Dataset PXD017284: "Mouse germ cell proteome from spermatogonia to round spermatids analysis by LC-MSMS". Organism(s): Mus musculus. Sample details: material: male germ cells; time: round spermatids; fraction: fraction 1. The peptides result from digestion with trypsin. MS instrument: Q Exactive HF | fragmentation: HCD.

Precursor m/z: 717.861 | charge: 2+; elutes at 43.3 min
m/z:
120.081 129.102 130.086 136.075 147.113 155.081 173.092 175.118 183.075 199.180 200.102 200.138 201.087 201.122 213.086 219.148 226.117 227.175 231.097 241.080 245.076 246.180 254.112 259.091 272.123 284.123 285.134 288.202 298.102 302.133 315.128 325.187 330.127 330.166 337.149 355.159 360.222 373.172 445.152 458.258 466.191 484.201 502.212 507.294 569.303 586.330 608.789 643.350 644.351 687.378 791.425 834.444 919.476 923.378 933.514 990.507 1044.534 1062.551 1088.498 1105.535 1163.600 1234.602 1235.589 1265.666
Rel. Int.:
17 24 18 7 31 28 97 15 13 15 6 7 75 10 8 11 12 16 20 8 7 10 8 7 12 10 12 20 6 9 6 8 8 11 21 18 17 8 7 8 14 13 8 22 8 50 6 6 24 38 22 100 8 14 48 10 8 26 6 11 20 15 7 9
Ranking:
- EAATEVFTPVQSR: confident, 99%
Modified residues: none; Molecular formula: C62H99N17O22; Bond coverage: 8 of 12; From protein: Zinc finger protein 541 (Znf541, Q0GGX2); Neutral mass: 1433.707 Da
Identified fragments: 834.444 y7, 173.092 a2, 201.087 b2, 586.330 y5, 933.514 y8, 687.378 y6, 1062.551 y9, 1163.600 y10, 231.097 int(TE), 355.159 b4-H2O, 120.081 Imm-F, 175.118 y1, 484.201 b5-H2O, 183.075 b2-H2O, 272.123 b3, 330.166 int(TEV), 284.123 int(ATE-H2O), 302.133 int(ATE), 213.086 int(TE-H2O), 254.112 b3-H2O, 325.187 int(PVQ), 502.212 b5, 373.172 b4, 569.303 y5-NH3, 458.258 y8-H2O++, 1044.534 y9-H2O
Looks chimeric with: AEEDAQFHFNVK, 2+, precursor 717.83. Ions: 147.113 y1, 246.180 y2, 330.127 b3, 360.222 y3, 445.152 b4, 507.294 y4, 644.351 y5, 919.476 y7, 990.507 y8, 1105.535 y9